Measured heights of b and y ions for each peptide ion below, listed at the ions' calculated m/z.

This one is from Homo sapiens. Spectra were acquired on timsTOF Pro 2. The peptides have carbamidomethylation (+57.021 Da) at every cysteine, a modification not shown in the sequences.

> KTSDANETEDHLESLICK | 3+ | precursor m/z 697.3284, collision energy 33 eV
307.143 Th / 564 = y2
420.228 Th / 250 = y3
500.268 Th / 999 = y8++
503.246 Th / 333 = b5
533.312 Th / 472 = y4
614.757 Th / 574 = b11++
735.821 Th / 92 = b13++
737.348 Th / 629 = y12++
749.386 Th / 194 = y6
862.470 Th / 92 = y7
981.441 Th / 555 = y17++
1473.689 Th / 361 = y12

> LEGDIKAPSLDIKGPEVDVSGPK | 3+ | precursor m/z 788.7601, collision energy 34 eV
243.134 Th / 164 = b2
415.182 Th / 892 = b4
464.243 Th / 414 = y9++
487.287 Th / 250 = y5
492.753 Th / 364 = y10++
528.266 Th / 150 = b5
556.801 Th / 706 = y11++
570.301 Th / 606 = b11++
602.314 Th / 150 = y6
613.343 Th / 999 = y12++
626.843 Th / 178 = b12++
656.361 Th / 342 = b6
670.856 Th / 221 = y13++
690.890 Th / 371 = b13++
701.383 Th / 278 = y7
719.401 Th / 335 = b14++
727.398 Th / 243 = b7
767.927 Th / 421 = b15++
819.441 Th / 414 = y16++
830.425 Th / 150 = y8
854.959 Th / 364 = y17++
927.478 Th / 193 = y9
939.496 Th / 450 = b18++
975.549 Th / 193 = y19++
984.500 Th / 321 = y10
1061.573 Th / 178 = y21++
1112.595 Th / 535 = y11
1139.594 Th / 86 = b11
1252.678 Th / 193 = b12
1380.773 Th / 178 = b13

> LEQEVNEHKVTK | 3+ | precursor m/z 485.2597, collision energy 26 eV
347.229 Th / 151 = y3
371.216 Th / 279 = y6++
428.238 Th / 999 = y7++
475.324 Th / 116 = y4
477.772 Th / 790 = y8++
542.293 Th / 279 = y9++
612.383 Th / 534 = y5
670.844 Th / 581 = y11++
741.425 Th / 267 = y6
855.468 Th / 453 = y7
954.537 Th / 372 = y8
1083.579 Th / 256 = y9

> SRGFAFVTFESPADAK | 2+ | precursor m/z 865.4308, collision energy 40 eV
333.177 Th / 415 = y3
501.267 Th / 815 = y5
519.267 Th / 369 = b5
588.299 Th / 184 = y6
666.336 Th / 999 = b6
717.341 Th / 184 = y7
765.404 Th / 400 = b7
864.410 Th / 369 = y8
866.452 Th / 661 = b8
1013.520 Th / 476 = b9
1064.526 Th / 507 = y10
1142.563 Th / 353 = b10
1229.595 Th / 154 = b11
1512.712 Th / 983 = b14
1583.749 Th / 830 = b15

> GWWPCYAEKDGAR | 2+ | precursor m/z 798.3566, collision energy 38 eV
244.108 Th / 605 = b2
303.178 Th / 504 = y3
418.204 Th / 293 = y4
430.187 Th / 504 = b3
546.299 Th / 440 = y5
675.342 Th / 486 = y6
687.271 Th / 477 = b5
746.379 Th / 669 = y7
909.442 Th / 495 = y8
1069.473 Th / 220 = y9
1166.526 Th / 999 = y10
1352.605 Th / 330 = y11

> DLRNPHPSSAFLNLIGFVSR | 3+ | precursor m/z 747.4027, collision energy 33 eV
367.191 Th / 366 = b6++
385.219 Th / 366 = b3
459.233 Th / 143 = b8++
499.262 Th / 379 = b4
502.749 Th / 589 = b9++
508.288 Th / 161 = y4
509.806 Th / 161 = y9++
538.268 Th / 577 = b10++
565.309 Th / 999 = y5
596.315 Th / 161 = b5
611.802 Th / 372 = b11++
668.344 Th / 292 = b12++
678.393 Th / 571 = y6
705.891 Th / 180 = y13++
725.365 Th / 68 = b13++
733.374 Th / 614 = b6
754.417 Th / 658 = y14++
781.907 Th / 261 = b14++
791.477 Th / 62 = y7
830.427 Th / 168 = b7
838.449 Th / 329 = b15++
866.960 Th / 87 = b16++
905.520 Th / 304 = y8
1018.604 Th / 168 = y9
1075.528 Th / 354 = b10
1165.673 Th / 81 = y10
1236.710 Th / 143 = y11
1323.742 Th / 130 = y12
1507.827 Th / 143 = y14